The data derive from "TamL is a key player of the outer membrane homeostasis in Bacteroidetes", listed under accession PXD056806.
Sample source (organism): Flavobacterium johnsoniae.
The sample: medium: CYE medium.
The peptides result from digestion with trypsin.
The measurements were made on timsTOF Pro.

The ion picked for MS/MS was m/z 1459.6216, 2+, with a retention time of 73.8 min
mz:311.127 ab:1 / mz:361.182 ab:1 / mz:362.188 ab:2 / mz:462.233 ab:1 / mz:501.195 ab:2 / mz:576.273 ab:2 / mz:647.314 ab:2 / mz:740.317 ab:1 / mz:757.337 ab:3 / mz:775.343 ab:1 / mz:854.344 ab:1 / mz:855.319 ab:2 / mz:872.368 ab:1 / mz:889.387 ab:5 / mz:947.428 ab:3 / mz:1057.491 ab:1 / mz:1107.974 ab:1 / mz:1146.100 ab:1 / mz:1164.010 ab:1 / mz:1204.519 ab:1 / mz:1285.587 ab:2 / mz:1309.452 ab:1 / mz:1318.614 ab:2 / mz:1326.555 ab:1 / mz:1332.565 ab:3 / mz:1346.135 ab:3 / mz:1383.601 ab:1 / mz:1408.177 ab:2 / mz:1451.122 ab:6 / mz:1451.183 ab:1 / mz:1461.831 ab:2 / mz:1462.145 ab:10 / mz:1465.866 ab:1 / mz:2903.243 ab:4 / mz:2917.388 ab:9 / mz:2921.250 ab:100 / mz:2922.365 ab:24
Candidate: SGTGTNWANPAYEWGYTDNWANTDAR (confidence 0.90)
Modifications: none | Chemical formula: C128H172N36O44 | Matched intensity: 16% | Backbone bonds with an ion: 10 of 25 | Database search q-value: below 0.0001 | Protein: Type IV secretion system putative lipoprotein virB7 (SAMN05444388_10113, A0A1M5FMN5) | Protein's organism: Flavobacterium johnsoniae
Marked peaks:
mz:311.127 ab:1 annotation:? / mz:361.182 ab:1 annotation:y3 / mz:362.188 ab:2 annotation:? / mz:462.233 ab:1 annotation:y4 / mz:501.195 ab:2 annotation:b6-NH3 / mz:576.273 ab:2 annotation:y5 / mz:647.314 ab:2 annotation:y6 / mz:740.317 ab:1 annotation:? / mz:757.337 ab:3 annotation:b8-H2O / mz:775.343 ab:1 annotation:b8 / mz:854.344 ab:1 annotation:? / mz:855.319 ab:2 annotation:? / mz:872.368 ab:1 annotation:b9-NH3 / mz:889.387 ab:5 annotation:b9 / mz:947.428 ab:3 annotation:y8 / mz:1057.491 ab:1 annotation:? / mz:1107.974 ab:1 annotation:y19^2 / mz:1146.100 ab:1 annotation:? / mz:1164.010 ab:1 annotation:? / mz:1204.519 ab:1 annotation:? / mz:1285.587 ab:2 annotation:? / mz:1309.452 ab:1 annotation:? / mz:1318.614 ab:2 annotation:? / mz:1326.555 ab:1 annotation:y11 / mz:1332.565 ab:3 annotation:b13-NH3 / mz:1346.135 ab:3 annotation:? / mz:1383.601 ab:1 annotation:y12 / mz:1408.177 ab:2 annotation:? / mz:1451.122 ab:6 annotation:parent-NH3^2 / mz:1451.183 ab:1 annotation:? / mz:1461.831 ab:2 annotation:? / mz:1462.145 ab:10 annotation:? / mz:1465.866 ab:1 annotation:? / mz:2903.243 ab:4 annotation:? / mz:2917.388 ab:9 annotation:? / mz:2921.250 ab:100 annotation:? / mz:2922.365 ab:24 annotation:?